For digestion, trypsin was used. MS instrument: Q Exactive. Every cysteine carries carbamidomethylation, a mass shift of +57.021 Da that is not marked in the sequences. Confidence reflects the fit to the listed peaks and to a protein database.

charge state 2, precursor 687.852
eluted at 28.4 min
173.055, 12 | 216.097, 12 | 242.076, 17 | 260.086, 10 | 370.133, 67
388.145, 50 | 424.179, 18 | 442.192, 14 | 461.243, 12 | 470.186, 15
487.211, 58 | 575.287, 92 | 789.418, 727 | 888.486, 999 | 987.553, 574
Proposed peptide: DGSQVVTLNQGTR
Confidence in the match: near certain
Chemical formula: C55H95N19O22; Theoretical neutral mass: 1373.6899 Da; Matched intensity: 99%; Backbone bonds with an ion: 7 of 12; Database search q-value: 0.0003; Stretches of unproven order: D1-G2, T7-L8, Q10-R13
Fragment assignments: {"b2": 173.055, "SQ internal": 216.097, "b3-H2O": 242.076, "b3": 260.086, "b4-H2O": 370.133, "b4": 388.145, "y4": 461.243, "b5-NH3": 470.186, "b5": 487.211, "y5": 575.287, "y7": 789.418, "y8": 888.486, "y9": 987.553}